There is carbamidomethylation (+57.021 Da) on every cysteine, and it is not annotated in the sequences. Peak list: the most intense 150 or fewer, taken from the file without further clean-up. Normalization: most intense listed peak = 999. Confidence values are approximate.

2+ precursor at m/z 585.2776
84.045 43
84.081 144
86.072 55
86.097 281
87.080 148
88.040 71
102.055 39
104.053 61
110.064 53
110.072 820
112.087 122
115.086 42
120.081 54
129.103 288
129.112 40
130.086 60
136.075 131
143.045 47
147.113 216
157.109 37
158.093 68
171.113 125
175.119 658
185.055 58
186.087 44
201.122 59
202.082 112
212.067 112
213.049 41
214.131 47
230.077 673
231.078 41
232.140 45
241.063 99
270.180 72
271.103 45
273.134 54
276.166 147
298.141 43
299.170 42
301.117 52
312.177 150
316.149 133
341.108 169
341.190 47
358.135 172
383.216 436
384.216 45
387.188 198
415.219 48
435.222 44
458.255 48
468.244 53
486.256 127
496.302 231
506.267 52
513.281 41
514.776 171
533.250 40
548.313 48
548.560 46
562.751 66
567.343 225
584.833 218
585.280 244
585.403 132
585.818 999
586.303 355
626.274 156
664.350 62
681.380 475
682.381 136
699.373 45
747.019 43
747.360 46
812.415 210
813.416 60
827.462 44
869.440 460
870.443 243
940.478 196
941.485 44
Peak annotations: 86.10 = immonium L/I, 88.04 = a1, 104.05 = immonium M, 110.07 = immonium H, 112.09 = immonium R-NH3, 129.11 = immonium R, 157.11 = y1-H2O, 158.09 = y1-NH3, 175.12 = y1, 186.09 = NA internal, 202.08 = a2, 212.07 = b2-H2O, 213.05 = b2-NH3, 230.08 = b2, 231.08 = b2 isotope, 299.17 = NAI internal, 301.12 = b3, 312.18 = y2, 341.11 = b4-NH3, 341.19 = y6^2+, 358.14 = b4, 383.22 = y3, 384.22 = y3 isotope, 435.22 = y8^2+, 496.30 = y4, 567.34 = y5, 585.28 = parent^2+, 664.35 = y6-NH3, 681.38 = y6, 682.38 = y6 isotope, 812.42 = y7, 813.42 = y7 isotope, 869.44 = y8, 870.44 = y8 isotope, 940.48 = y9, 941.49 = y9 isotope
Peptide matches:
1. DNAGMNAIAHR [confident, 99%]
Molecular formula: C46H76N18O16S | Monoisotopic mass: 1168.5407 Da | Mass error: -0.1 ppm | Share of listed intensity explained: 57% | Precursor neutral mass: 1168.541 Da | Stretches of unproven order: D1-N2

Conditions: The analysed material came from Frankia alni ACN14a. Experimental condition: strain: ACN14a. Proteins were proteolysed with trypsin. The spectra were recorded on Q Exactive.